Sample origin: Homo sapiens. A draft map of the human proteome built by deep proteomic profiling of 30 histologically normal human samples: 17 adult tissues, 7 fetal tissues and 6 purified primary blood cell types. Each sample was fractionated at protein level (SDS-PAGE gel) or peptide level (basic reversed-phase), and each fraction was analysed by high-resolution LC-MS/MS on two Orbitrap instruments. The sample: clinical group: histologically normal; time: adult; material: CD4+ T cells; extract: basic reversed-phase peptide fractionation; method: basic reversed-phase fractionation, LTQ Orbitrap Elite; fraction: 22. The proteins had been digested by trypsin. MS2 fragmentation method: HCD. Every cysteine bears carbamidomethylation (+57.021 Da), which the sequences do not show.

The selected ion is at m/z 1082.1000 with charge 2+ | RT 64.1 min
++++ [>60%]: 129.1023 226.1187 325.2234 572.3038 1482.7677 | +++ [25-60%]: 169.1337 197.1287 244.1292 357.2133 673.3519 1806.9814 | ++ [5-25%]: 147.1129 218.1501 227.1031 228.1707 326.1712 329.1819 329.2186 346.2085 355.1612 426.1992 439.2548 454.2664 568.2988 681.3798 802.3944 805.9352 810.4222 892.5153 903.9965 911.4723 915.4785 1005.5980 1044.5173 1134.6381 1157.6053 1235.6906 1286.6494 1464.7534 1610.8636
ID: [Carbamyl]-SLLPVKPVEIEIETPEQAK, probability 0.99
Modifications: carbamylation on the N-terminus
Formula: C97H163N23O32
Calculated monoisotopic mass: 2162.1835 Da
Precursor mass error: +0.9 ppm
From protein: DNA repair protein complementing XP-C cells (XPC, Q01831)
Protein positions: 156-174
Peak assignments: 147.1129 = y(1); 218.1501 = y(2); 346.2085 = y(3); 572.3038 = y(5); 673.3519 = y(6); 802.3944 = y(7); 915.4785 = y(8); 1044.5173 = y(9); 1157.6053 = y(10); 1286.6494 = y(11); 1482.7677 = y(13); 1610.8636 = y(14); 805.9352 = y(14)²⁺; 1806.9814 = y(16); 903.9965 = y(16)²⁺; 244.1292 = b(2); 357.2133 = b(3); 454.2664 = b(4); 129.1023 = y(1)-H2O; 329.1819 = y(3)-NH3; 1464.7534 = y(13)-H2O; 226.1187 = b(2)-H2O; 329.2186 = a(3); 169.1337 = internal-PV-CO; 197.1287 = internal-PV; 227.1031 = internal-PE; 228.1707 = internal-VK; 325.2234 = internal-PVK; 326.1712 = internal-PVE; 355.1612 = internal-PEQ; 426.1992 = internal-PEQA; 439.2548 = internal-PVEI; 568.2988 = internal-PVEIE; 681.3798 = internal-PVEIEI